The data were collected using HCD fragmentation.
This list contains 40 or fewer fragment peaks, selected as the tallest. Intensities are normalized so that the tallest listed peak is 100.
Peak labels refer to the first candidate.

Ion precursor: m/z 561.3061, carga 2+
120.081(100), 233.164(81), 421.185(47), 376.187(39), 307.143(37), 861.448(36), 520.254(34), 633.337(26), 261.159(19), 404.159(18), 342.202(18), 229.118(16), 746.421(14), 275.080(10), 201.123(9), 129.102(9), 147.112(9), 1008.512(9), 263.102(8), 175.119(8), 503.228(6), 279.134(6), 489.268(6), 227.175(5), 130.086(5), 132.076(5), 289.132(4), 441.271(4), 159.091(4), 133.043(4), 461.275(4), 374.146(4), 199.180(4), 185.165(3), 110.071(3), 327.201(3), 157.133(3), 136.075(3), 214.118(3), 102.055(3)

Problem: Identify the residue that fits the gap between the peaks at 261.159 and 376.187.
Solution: Between the peaks lies a gap of 115.028, matching aspartate (D), for which the residue mass is 115.027.

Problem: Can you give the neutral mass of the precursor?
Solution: The value is 1120.598 Da, the product of (m/z − 1.00728) and 2.

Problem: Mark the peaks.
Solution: 147.112: y1, 307.143: y2, 421.185: y3, 520.254: y4, 633.337: y5, 746.421: y6, 861.448: y7, 1008.512: y8, 261.159: b2, 376.187: b3, 489.268: b4, 129.102: y1-H2O, 130.086: y1-NH3, 289.132: y2-H2O, 404.159: y3-NH3, 503.228: y4-NH3, 233.164: a2, 461.275: a4, 199.180: internal-LL-CO, 201.123: internal-DL-CO, 214.118: internal-VN, 227.175: internal-LL, 229.118: internal-DL, 263.102: internal-FD, 275.080: internal-NC[Carbamidomethyl], 327.201: internal-LVN, 342.202: internal-DLL, 374.146: internal-VNC[Carbamidomethyl], 441.271: internal-DLLV, 120.081: immonium F, 133.043: immonium C(cam)

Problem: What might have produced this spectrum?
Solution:
  LFDLLVNC[Carbamidomethyl]K | 0.99

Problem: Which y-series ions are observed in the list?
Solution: y1, y2, y3, y4, y5, y6, y7 and y8.

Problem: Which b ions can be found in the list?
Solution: b2, b3 and b4.

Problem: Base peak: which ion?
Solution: mz=120.081; ion=immonium F; description=the immonium ion of phenylalanine

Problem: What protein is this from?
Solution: HEAT repeat-containing protein 1 (HEATR1, Q9H583), residues 1131 to 1139.